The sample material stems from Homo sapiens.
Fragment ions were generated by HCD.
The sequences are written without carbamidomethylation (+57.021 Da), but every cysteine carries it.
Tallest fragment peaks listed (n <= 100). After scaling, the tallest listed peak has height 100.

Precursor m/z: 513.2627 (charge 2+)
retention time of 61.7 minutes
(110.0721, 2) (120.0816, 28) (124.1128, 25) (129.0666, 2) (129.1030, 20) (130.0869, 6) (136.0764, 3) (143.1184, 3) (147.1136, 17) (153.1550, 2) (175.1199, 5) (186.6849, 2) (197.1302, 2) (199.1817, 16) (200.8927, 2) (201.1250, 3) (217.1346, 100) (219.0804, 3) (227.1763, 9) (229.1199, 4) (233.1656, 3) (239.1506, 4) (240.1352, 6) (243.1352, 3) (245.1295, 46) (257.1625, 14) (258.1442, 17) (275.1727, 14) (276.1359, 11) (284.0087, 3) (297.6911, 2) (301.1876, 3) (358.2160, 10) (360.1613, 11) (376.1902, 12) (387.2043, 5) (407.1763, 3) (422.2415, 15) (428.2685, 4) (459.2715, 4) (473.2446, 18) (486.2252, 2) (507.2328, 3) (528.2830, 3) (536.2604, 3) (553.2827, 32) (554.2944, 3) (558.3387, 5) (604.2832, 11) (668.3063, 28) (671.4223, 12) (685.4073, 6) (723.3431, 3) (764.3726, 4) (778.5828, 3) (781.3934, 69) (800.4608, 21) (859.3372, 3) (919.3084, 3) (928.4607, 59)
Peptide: PFLDMFQK
Reliability: high
Alternatives: none
Precursor error: +5.5 ppm | Intensity explained: 76% | Protein match: VPS35 endosomal protein-sorting factor-like (VPS35L, Q7Z3J2) | Position in protein: 571-578 | Taxon: Homo sapiens
Marked peaks: immonium F (120.0816), y1-H2O+ (129.1030), y1-NH3+ (130.0869), y1+ (147.1136), internal LD-CO (201.1250), a2+ (217.1346), internal LD (229.1199), b2+ (245.1295), y2-H2O+ (257.1625), y2-NH3+ (258.1442), y2+ (275.1727), internal FQ (276.1359), b3+ (358.2160), internal LDM (360.1613), internal FLD (376.1902), internal MFQ (407.1763), y3+ (422.2415), b4+ (473.2446), internal FLDM (507.2328), y4-NH3+ (536.2604), y4+ (553.2827), b5+ (604.2832), y5+ (668.3063), y6-NH3+ (764.3726), y6+ (781.3934), y7+ (928.4607)